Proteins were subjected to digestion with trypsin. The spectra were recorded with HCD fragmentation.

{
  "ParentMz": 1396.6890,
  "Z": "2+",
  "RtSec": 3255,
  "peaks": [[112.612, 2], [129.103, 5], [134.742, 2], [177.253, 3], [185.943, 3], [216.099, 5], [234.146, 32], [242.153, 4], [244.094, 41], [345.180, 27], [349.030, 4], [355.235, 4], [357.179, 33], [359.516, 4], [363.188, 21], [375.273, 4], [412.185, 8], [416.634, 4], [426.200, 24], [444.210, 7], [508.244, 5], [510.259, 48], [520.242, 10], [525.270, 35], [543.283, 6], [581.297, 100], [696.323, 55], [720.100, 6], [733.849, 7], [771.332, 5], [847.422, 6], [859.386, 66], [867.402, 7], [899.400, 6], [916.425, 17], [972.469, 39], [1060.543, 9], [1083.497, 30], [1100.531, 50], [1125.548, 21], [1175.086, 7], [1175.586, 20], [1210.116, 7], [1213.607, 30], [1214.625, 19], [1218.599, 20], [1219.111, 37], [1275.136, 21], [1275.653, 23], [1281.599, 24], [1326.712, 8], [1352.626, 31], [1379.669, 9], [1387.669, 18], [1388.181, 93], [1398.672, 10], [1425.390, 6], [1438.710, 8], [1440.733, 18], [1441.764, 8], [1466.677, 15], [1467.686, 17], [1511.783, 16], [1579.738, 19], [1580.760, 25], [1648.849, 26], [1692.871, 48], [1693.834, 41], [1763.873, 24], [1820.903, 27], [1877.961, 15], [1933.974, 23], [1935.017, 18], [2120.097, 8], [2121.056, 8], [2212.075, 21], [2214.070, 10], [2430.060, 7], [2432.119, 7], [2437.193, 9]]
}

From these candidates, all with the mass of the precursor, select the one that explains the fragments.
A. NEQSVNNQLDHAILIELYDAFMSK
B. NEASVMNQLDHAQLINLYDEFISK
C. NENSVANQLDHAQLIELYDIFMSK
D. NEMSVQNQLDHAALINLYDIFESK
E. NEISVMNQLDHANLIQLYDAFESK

Chosen: E (NEISVMNQLDHANLIQLYDAFESK). How many b and y ions does each candidate match? 4 for A, 3 for B, 3 for C, 5 for D and 31 for E.

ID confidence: 99%
Peak assignments: 234.146 y(2), 363.188 y(3), 510.259 y(4), 581.297 y(5), 696.323 y(6), 859.386 y(7), 972.469 y(8), 1100.531 y(9), 1213.607 y(10), 1326.712 y(11), 1440.733 y(12), 1511.783 y(13), 1648.849 y(14), 1763.873 y(15), 1125.548 y(19)^2, 1175.086 y(20)^2, 1218.599 y(21)^2, 1275.136 y(22)^2, 244.094 b(2), 357.179 b(3), 444.210 b(4), 543.283 b(5), 916.425 b(8), 1281.599 b(11), 1352.626 b(12), 1466.677 b(13), 733.849 b(13)^2, 1579.738 b(14), 1820.903 b(16), 1933.974 b(17), 2212.075 b(19), 129.103 y(1)-H2O, 345.180 y(3)-H2O, 1083.497 y(9)-NH3, 426.200 b(4)-H2O, 525.270 b(5)-H2O, 771.332 b(7)-NH3, 899.400 b(8)-NH3, 216.099 a(2), 1387.669 parent-H2O^2, 1388.181 parent-NH3^2, 242.153 internal QL, 355.235 internal LIQ, 520.242 internal QLYD, 1219.111 y(21)^2+i, 1467.686 b(13)+i